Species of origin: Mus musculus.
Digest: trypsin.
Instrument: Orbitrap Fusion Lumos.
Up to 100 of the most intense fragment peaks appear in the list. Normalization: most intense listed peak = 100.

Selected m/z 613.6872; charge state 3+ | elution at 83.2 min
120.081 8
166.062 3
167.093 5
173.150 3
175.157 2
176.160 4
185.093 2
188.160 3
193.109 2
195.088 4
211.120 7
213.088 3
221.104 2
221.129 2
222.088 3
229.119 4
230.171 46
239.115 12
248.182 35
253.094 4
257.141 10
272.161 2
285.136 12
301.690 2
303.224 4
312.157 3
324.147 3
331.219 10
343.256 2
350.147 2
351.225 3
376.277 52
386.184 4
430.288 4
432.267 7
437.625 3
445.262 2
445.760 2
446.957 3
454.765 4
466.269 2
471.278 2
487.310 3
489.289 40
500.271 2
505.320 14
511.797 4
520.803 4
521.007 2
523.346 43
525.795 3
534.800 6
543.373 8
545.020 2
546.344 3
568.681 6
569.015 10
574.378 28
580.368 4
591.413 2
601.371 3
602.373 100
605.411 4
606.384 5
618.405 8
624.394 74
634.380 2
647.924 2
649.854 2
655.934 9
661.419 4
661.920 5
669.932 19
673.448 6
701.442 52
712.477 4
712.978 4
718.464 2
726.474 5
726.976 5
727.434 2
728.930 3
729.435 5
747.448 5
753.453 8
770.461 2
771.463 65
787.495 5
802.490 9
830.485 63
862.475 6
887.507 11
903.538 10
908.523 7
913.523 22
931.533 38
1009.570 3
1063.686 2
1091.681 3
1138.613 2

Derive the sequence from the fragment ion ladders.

Neutral mass 1838.040 Da (precursor m/z 613.6872, 3+).

y ladder (C-terminus first), start = water + proton (19.018):
y1 376.277: +357.259 = K(+229.16)
y2 523.346: +147.069 = F
y3 624.394: +101.048 = T
y4 771.463: +147.069 = F
y5 908.523: +137.060 = H
y6 1009.570: +101.047 = T
y7 1138.613: +129.043 = E
Step from the final y ion to the whole peptide (MH+): 700.43 = unidentified residues

Start at 1.007 (a proton) and follow the b series from the N-terminus:
b1 331.219: +330.212 = T with the terminal +229.16
b2 432.267: +101.048 = T
b3 489.289: +57.022 = G
b4 602.373: +113.084 = L/I
b5 701.442: +99.069 = V
b6 830.485: +129.043 = E
b7 931.533: +101.048 = T

The matching peptide is [TMT6plex]-TTGIVETHFTFK[TMT6plex]; 1838.034 Da is its calculated mass. Caveat: nothing in these steps tells L from I.

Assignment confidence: 99%
Fragment matches:
602.373  b4
624.394  y3
771.463  y4
830.485  b6
376.277  y1
701.442  b5
230.171  intact tag
523.346  y2
489.289  b3
931.533  b7
574.378  a4
913.523  b7-H2O
239.115  int(TH)
285.136  int(HF)
331.219  b1
257.141  int(HF-CO)
903.538  a7
802.490  a6
753.453  y4-H2O
120.081  imm. F
908.523  y5
211.120  int(TH-CO)
432.267  b2
673.448  a5
534.800  b8²⁺
606.384  y3-H2O
454.765  y5²⁺
386.184  int(THF)
229.119  int(VE)
303.224  a1
525.795  b8-H2O²⁺
1009.570  y6
649.854  b10-H2O²⁺
445.760  y5-H2O²⁺
471.278  b3-H2O
1138.613  y7
221.104  int(TH-H2O)
272.161  int(TGI)